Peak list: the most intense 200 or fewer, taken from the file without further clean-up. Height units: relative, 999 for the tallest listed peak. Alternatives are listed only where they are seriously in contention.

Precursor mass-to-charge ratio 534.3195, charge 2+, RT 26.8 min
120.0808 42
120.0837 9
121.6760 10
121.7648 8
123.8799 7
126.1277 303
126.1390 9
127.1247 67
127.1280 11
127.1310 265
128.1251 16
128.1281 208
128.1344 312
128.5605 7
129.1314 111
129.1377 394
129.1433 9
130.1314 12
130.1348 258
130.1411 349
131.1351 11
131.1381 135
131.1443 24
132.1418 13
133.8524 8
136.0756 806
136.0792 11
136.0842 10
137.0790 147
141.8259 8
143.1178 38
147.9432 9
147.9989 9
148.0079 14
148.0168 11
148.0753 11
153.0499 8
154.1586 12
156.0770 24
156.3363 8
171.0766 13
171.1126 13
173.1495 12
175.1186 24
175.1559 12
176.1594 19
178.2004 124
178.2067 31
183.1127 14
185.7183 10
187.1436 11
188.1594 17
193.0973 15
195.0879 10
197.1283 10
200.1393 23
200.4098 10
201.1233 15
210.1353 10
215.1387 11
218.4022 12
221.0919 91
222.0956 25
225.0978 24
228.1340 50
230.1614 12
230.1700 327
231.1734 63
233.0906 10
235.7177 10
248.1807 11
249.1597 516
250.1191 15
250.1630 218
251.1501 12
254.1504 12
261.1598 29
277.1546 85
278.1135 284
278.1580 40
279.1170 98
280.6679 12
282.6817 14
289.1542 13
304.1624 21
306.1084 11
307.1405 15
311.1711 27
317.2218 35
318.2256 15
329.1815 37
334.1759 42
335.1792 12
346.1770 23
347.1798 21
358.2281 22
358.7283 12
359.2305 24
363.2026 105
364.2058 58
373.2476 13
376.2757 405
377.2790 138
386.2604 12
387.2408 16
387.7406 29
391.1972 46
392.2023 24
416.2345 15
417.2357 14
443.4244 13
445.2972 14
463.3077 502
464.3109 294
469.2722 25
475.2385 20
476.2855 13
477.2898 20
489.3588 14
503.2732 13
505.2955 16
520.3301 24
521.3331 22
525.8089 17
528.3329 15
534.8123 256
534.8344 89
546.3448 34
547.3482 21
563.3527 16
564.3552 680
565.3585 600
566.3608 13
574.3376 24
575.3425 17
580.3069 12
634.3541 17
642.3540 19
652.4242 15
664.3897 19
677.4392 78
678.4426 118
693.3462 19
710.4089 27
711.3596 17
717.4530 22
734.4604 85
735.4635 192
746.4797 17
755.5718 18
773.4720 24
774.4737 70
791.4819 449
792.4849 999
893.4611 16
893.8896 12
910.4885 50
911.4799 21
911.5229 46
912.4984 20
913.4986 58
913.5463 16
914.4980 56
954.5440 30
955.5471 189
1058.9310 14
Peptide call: IYGGLTSK(+229.16) - 0.99
Modified residues: a TMT 6/10/11-plex tag on K8
Precursor mass error: +1.8 ppm
Intensity explained: 66%
From protein: Programmed cell death 6-interacting protein (Pdcd6ip, Q9WU78)
Position in protein: 607-614
Protein's organism: Mus musculus
Neutral mass: 1066.624 Da
Order not shown by the fragments: none
Interpreted peaks: 136.0756: immonium Y | 564.3552: y3 | 249.1597: a2 | 463.3077: y2 | 791.4819: y6 | 376.2757: y1 | 129.1377: reporter | 130.1411: reporter | 230.1700: tag ion | 128.1344: reporter | 126.1277: reporter | 464.3109: y2+i | 278.1135: int YGG | 127.1310: reporter | 130.1348: reporter | 250.1630: a2+i | 128.1281: reporter | 137.0790: immonium Y+i | 377.2790: y1+i | 131.1381: reporter | 129.1314: reporter | 363.2026: a4 | 279.1170: int YGG+i | 221.0919: int YG | 734.4604: y5 | 277.1546: b2 | 677.4392: y4 | 127.1247: reporter | 231.1734: tag ion+i | 364.2058: a4+i | 228.1340: int GGL | 391.1972: b4 | 334.1759: b3 | 143.1178: int GL-28 | 329.1815: int GGLT | 546.3448: y3-18 | 954.5440: y7 | 222.0956: int YG+i | 773.4720: y6-18 | 131.1443: reporter | 392.2023: b4+i | 547.3482: y3-18+i | 525.8089: p-17^2 | 387.2408: y6-18^2 | 128.1251: reporter | 193.0973: int YG-28 | 445.2972: y2-18 | 171.1126: int GL | 132.1418: reporter+i | 335.1792: b3+i | 130.1314: reporter | 131.1351: reporter | 215.1387: int LT | 187.1436: int LT-28 | 127.1280: reporter | 197.1283: int LT-18 | 129.1433: reporter

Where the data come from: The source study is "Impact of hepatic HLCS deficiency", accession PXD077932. Derived from Mus musculus. Recorded for this sample: run type: fraction series; material: liver; genotype: Hlcs floxed; time: 24 h fasted; tmt mix: eGFP-injected control and iCre-injected Hlcs liver knockout; fraction: 2. Enzyme: trypsin. Tandem mass spectra were obtained on Orbitrap Fusion Lumos by means of HCD fragmentation.